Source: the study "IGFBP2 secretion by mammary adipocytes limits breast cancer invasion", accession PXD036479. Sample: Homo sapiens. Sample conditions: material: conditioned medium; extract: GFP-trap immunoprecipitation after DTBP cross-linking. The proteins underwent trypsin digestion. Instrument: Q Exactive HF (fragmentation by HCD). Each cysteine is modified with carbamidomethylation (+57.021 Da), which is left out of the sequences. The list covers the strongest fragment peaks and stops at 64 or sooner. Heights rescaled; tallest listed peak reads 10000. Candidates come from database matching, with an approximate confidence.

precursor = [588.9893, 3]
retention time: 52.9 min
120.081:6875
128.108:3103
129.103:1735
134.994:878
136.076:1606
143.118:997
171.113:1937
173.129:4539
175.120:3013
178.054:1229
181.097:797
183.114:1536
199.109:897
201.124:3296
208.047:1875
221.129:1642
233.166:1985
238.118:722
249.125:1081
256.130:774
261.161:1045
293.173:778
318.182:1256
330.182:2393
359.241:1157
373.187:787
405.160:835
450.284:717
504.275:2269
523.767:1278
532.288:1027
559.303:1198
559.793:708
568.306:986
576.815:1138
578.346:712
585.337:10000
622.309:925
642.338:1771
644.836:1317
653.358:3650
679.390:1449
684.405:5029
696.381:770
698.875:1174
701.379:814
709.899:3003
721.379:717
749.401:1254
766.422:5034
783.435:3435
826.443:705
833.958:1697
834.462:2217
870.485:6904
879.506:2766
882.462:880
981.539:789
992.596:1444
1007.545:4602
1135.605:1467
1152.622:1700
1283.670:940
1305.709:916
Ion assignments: y1 175.120, y3 450.284, y4 578.346, y5 679.390, y6 766.422, y7 879.506, y8 992.596, y9 1152.622, y9²⁺ 576.815, y10 1283.670, y10²⁺ 642.338, y11²⁺ 698.875, y12²⁺ 749.401, y13³⁺ 532.288, y14²⁺ 826.443, b2 171.113, y9-NH3 1135.605, y9-NH3²⁺ 568.306, a2 143.118, internal-GPT-H2O 238.118, internal-GPT 256.130, immonium F 120.081
Proposed peptides:
- LGPTLMCLLSTQFKR (0.99)
Modified residues: only the fixed ones; Elemental formula: C78H133N21O21S2; Calculated mass: 1763.9426 Da; Precursor mass error: +1.9 ppm; Bond coverage: 13 of 14; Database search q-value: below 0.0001; Source protein: Peroxidasin homolog (PXDN, Q92626); Protein's organism: Homo sapiens